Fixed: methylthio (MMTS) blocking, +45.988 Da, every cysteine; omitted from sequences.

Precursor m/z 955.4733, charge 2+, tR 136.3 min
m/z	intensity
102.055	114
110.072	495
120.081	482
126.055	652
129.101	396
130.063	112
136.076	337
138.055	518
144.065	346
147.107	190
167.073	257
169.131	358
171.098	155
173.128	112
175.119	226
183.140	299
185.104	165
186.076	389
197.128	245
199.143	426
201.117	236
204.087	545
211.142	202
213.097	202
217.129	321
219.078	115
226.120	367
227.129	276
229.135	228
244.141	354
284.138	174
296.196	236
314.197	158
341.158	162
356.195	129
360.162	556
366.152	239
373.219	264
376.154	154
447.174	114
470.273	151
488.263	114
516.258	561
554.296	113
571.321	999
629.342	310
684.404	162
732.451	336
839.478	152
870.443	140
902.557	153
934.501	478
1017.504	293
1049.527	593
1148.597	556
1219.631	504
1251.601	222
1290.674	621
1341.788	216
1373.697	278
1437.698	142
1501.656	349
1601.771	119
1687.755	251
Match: IMDLM(+15.99)AAVDSYIPTPTR 98%
Monoisotopic mass: 1908.9325 Da; Mass error: -0.2 ppm; Matched intensity: 33%; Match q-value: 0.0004; Measured neutral mass: 1908.932 Da; Residues whose order the peaks leave open: I1-D3, S10-Y11, P13-T14, P15-T16
Peak identities: 175.12 is y1, 373.22 is y3, 571.32 is y5, 684.40 is y6, 934.50 is y8, 1049.53 is y9, 1148.60 is y10, 1219.63 is y11, 1290.67 is y12, 1437.70 is y13, 360.16 is b3, 356.20 is y3-NH3, 554.30 is y5-NH3, 516.26 is y9-H2O++, 376.15 is internal DLM(+15.99), 136.08 is Y immonium

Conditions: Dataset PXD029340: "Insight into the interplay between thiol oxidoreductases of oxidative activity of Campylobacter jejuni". The biological material was derived from Campylobacter jejuni subsp. jejuni 81116. The study characterises the oxidative Dsb disulfide-bond system of Campylobacter jejuni, combining structural and biochemical work on two monomeric DsbA proteins. Comparative proteomics of periplasmic extracts compared wild-type cells with a double mutant lacking DsbA1 and C8J_1298, with three biological replicates each, to identify Dsb substrates. Conditions of this sample: strain: 81116; genome: CP000814; material: cells; extract: periplasmic proteins (osmotic shock, TCA precipitation); medium: BHI with 5% fetal bovine serum; time: 16-18 h; setting: microaerobic, 37 °C. Cleavage enzyme: trypsin. Acquisition was done on Q Exactive.